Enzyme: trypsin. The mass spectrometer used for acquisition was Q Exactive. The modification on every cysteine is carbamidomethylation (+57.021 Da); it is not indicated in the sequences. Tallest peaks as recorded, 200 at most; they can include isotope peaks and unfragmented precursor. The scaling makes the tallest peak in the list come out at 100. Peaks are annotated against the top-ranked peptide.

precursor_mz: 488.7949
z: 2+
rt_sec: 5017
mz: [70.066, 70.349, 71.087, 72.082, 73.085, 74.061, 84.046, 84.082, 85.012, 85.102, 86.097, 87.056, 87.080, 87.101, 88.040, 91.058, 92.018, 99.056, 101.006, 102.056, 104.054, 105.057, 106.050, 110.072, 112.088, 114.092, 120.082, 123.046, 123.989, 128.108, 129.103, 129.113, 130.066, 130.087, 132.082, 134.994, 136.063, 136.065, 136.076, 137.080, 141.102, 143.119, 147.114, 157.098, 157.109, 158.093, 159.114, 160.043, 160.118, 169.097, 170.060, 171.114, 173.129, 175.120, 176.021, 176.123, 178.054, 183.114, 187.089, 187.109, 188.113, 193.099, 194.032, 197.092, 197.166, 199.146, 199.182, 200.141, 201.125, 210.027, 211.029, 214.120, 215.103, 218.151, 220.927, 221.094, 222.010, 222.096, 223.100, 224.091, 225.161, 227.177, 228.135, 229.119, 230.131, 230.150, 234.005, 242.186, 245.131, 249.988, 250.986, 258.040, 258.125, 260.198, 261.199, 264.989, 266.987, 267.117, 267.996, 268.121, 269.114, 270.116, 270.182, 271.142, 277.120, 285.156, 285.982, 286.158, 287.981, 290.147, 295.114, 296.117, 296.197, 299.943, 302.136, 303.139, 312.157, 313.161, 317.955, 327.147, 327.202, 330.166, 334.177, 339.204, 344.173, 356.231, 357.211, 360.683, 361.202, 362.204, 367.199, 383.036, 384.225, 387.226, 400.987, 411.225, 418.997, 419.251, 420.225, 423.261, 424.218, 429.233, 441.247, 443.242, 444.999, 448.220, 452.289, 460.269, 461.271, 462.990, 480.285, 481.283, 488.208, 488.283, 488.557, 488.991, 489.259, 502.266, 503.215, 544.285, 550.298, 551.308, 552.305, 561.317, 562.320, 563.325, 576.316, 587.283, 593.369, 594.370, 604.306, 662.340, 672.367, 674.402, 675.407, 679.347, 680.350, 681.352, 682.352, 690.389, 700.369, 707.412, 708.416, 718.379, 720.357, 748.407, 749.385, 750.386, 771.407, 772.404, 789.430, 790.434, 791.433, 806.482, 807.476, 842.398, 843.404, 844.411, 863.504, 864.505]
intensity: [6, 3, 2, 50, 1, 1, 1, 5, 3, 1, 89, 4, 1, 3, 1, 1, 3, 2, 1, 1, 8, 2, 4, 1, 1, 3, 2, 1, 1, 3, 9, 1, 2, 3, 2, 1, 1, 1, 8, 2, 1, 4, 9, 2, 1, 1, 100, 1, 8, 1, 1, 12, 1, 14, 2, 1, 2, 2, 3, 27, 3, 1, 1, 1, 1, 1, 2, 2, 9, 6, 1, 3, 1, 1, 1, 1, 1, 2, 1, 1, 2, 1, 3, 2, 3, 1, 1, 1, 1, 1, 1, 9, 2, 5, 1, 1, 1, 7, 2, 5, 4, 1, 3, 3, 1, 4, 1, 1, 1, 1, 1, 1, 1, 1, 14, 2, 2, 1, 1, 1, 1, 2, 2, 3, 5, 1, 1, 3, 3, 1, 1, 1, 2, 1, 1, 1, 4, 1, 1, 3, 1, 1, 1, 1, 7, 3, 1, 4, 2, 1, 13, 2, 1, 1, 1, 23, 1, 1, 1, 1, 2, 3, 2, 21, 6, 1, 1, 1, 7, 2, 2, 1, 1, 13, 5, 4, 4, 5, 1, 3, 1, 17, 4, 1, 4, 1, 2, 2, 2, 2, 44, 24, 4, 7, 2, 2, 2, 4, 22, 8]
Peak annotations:
imm. V: 72.082
imm. V+i: 73.085
imm. K-NH3: 84.082
imm. L/I: 86.097
imm. N: 87.056
imm. L/I+i: 87.101
y1-H2O: 129.103
y1-NH3: 130.087
imm. Y: 136.076
imm. Y+i: 137.080
a2: 143.119
y1: 147.114
b2: 171.114
a3: 242.186
y2: 260.198
y2+i: 261.199
b3: 270.182
int GVN: 271.142
int NLG: 285.156
int NLG+i: 286.158
int VNL: 327.202
int LGY: 334.177
a4: 356.231
b4-NH3: 367.199
b4: 384.225
y3: 423.261
int NLGY: 448.220
y4: 480.285
y5: 593.369
y5+i: 594.370
y6-NH3: 690.389
b7-NH3: 700.369
y6: 707.412
y6+i: 708.416
y7: 806.482
y8: 863.504
y8+i: 864.505
First choice: LGVNLGYLK
Estimated probability: 98%
Molecular formula: C46H77N11O12
Calculated mass: 975.5753 Da
Error: -0.1 ppm
Matched intensity: 36%
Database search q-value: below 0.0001
Precursor neutral mass: 975.575 Da
Residues the ladder does not order: none
Probably co-isolated: SVDITVWR, charge 2, m/z 488.27; its peaks: y1 175.120, b2 187.109, b3 302.136, y2 361.202, y3 460.269, y4 561.317, y5 674.402, y6 789.430